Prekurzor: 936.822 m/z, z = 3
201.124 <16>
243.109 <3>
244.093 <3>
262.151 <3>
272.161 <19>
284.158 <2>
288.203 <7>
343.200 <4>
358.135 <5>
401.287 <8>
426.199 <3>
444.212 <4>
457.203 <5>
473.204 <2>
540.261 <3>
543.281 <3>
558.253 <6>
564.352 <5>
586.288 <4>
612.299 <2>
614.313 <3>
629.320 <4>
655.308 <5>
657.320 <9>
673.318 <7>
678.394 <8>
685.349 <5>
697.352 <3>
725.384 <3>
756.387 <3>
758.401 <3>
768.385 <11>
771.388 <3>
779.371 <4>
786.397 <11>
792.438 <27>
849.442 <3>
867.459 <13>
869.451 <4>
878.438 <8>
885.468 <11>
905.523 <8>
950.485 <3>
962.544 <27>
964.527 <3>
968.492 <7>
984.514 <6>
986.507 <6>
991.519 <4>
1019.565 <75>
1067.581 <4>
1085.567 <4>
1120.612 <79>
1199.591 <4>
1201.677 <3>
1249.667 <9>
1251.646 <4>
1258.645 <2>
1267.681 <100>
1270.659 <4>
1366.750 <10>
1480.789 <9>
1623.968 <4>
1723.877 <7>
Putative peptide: SIAAGGTDIVTVDGANVFTGGLNNYLLR [0.99]
PTMs: none
Theoretical neutral mass: 2807.4454 Da
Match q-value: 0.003
Protein: Serotransferrin (tfa, B8JL43)
Residues: 62-89
Measured neutral mass: 2807.444 Da
Order taken from the database: S1-I2, G5-D8, D13-A15, L27-R28
Ion assignments:
288.203 y2
401.287 y3
564.352 y4
678.394 y5
792.438 y6
905.523 y7
962.544 y8
1019.565 y9
1120.612 y10
1267.681 y11
1366.750 y12
1480.789 y13
1723.877 y16
201.124 b2
272.161 b3
343.200 b4
673.318 b8
786.397 b9
885.468 b10
986.507 b11
1249.667 y11-H2O
655.308 b8-H2O
768.385 b9-H2O
867.459 b10-H2O
1067.581 b12-H2O
758.401 a9
243.109 internal GAN
244.093 internal DGA
358.135 internal DGAN

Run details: Biological source: Danio rerio. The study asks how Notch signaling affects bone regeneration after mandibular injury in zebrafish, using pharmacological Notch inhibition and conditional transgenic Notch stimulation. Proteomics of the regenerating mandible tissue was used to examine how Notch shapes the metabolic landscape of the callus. Recorded for this sample: material: regenerating mandible tissue. Digestion of the proteins employed trypsin. Measurements were performed with Q Exactive HF as the instrument. The peak lists were processed by MaxQuant, which moves fragments of known charge to their 1+ m/z.